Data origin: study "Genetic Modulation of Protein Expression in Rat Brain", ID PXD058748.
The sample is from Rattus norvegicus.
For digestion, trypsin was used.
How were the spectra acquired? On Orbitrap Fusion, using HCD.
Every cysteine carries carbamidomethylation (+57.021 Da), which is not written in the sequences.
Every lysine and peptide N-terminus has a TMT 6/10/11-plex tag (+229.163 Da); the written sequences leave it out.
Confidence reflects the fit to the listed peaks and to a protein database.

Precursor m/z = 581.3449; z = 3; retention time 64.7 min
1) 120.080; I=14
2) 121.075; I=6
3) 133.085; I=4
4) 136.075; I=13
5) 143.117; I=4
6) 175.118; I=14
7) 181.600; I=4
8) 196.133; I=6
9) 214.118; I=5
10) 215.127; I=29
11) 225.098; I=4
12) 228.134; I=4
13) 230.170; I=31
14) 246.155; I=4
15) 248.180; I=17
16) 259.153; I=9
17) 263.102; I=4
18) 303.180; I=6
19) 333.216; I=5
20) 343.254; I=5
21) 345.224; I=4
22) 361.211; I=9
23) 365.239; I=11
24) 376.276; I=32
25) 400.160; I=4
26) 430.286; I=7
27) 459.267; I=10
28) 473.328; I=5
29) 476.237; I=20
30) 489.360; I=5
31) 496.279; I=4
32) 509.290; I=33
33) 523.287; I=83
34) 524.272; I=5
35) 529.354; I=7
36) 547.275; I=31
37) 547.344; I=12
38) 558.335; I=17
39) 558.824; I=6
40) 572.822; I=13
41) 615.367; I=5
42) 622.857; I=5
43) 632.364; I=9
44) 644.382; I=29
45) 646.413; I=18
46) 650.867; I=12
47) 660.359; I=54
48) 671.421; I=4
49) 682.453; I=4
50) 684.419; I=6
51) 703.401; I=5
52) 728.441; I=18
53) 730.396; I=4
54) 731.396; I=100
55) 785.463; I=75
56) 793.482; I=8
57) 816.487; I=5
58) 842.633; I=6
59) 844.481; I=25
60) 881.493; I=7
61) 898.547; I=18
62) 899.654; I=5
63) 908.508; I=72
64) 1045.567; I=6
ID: MDALALLGGLVNVAR [99%]
Formula: C74[13C]4H137N20[15N]O21S
Monoisotopic mass: 1741.0123 Da
Precursor mass error: +0.3 ppm
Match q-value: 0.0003
Precursor neutral mass: 1741.013 Da
Peak annotations:
y(1) 175.118
VN internal 214.118
LGG internal 228.134
whole tag 230.170
y(2) 246.155
a(1) 333.216
y(3) 345.224
b(1) 361.211
y(4) 459.267
b(2) 476.237
b(3) 547.275
y(5) 558.335
a(4) 632.364
b(4) 660.359
y(6) 671.421
a(5) 703.401
y(7) 728.441
b(5) 731.396
y(8) 785.463
a(6) 816.487
b(6) 844.481
y(9) 898.547